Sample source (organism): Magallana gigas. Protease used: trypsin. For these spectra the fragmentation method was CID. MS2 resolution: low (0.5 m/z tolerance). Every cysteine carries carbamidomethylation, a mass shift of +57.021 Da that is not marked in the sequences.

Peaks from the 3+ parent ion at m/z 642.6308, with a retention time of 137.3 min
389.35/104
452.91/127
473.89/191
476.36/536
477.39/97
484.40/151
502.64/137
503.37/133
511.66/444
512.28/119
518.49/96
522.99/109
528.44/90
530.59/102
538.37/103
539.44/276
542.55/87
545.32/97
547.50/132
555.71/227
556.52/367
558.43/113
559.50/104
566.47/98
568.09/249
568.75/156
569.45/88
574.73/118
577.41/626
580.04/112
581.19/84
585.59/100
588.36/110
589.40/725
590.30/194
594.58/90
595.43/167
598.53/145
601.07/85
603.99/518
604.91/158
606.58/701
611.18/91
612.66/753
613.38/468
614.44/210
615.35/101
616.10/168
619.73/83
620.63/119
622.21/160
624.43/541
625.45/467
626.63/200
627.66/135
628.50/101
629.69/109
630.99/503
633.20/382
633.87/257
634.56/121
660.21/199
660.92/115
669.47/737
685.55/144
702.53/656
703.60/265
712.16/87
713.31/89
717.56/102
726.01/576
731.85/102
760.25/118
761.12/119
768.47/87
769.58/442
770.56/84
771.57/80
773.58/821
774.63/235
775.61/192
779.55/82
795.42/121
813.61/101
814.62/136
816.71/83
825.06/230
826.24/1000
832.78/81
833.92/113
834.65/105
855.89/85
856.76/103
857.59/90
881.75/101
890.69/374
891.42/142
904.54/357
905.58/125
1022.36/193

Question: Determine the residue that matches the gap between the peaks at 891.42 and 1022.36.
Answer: Here the gap is 130.94, a match for methionine (M) with its residue mass of 131.04.

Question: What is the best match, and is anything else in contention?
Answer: DCTDRDQMMALLSELK
Probability correct: 0.99

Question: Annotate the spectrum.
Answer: {"389.35": "y3", "452.91": "y8++", "476.36": "y4", "477.39": "y4 isotope", "518.49": "y9++", "577.41": "b9++", "589.40": "y5", "590.30": "y5 isotope", "612.66": "b10++", "669.47": "b11++", "702.53": "y6", "703.60": "y6 isotope", "726.01": "b12++", "769.58": "b13++", "773.58": "y7", "774.63": "y7 isotope", "826.24": "y14++", "833.92": "b14++", "890.69": "b15++", "891.42": "b7", "904.54": "y8", "905.58": "y8 isotope", "1022.36": "b8"}

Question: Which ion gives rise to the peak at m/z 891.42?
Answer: Assignment for m/z 891.42: b7, i.e. the first 7 residues (DCTDRDQ), charge 1+.

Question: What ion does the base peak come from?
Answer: Ion y14++ is the peak at m/z 826.24: the last 14 residues (TDRDQMMALLSELK), charge 2+.

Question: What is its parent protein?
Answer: receptor protein-tyrosine kinase (A0A8W8LMA4), residues 1000 to 1015 (other genes whose proteins hold it: 1).